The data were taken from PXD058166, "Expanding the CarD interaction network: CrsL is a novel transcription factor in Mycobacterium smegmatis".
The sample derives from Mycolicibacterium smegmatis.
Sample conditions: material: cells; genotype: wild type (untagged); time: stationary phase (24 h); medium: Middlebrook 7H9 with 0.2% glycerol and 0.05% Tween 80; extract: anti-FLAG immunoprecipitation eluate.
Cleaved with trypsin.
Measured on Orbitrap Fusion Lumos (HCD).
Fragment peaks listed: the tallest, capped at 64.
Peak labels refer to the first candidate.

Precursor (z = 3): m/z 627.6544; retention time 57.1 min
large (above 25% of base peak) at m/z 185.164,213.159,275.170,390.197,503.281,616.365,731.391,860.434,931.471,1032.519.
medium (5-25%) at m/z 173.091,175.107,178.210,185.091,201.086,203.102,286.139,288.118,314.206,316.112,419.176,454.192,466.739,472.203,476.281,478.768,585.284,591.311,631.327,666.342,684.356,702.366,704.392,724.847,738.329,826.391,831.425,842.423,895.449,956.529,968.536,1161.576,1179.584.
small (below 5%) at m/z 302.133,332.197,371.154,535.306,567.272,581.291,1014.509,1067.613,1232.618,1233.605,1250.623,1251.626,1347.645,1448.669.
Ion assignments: y3 +GAK at 275.170; y4 +D at 390.197; y5 +L at 503.281; y6 +L at 616.365; y7 +D at 731.391; y8 +E at 860.434; y9 +A at 931.471; y10 +T at 1032.519; y11 +F at 1179.584; y12 +A at 1250.623; b2 +LV at 213.159; b3 +T at 314.206; b6 +TTD at 631.327; b7 +A at 702.366; y8-H2O at 842.423; y10-H2O at 1014.509; y11-H2O at 1161.576; y11-H2O++ at 581.291; y12-H2O at 1232.618; y12-NH3 at 1233.605; y13-H2O at 1347.645; y14-H2O++ at 724.847; y16-NH3++ at 826.391; b7-H2O at 684.356; b8-H2O at 831.425; a2 at 185.164; int(TA) at 173.091; int(TT-CO) at 175.107; int(TT-H2O) at 185.091; int(AE) at 201.086; int(TT) at 203.102; int(LDG) at 286.139; int(TDA) at 288.118; int(TAE) at 302.133; int(AED) at 316.112; int(TTTD) at 419.176; y12 iso1 at 1251.626
Best hit: LVTTTDAFTAEDLLDGAK
Reliability: confident, 99%
Alternative assignments: none
PTMs: none
Chemical formula: C82H133N19O31
Error: -0.1 ppm
Intensity explained: 83%
Protein: Superoxide dismutase [Cu-Zn] (sodC, A0QQQ1)
Protein positions: 168-185
Residues the ladder does not order: L1-V2, T4-D6, G16-K18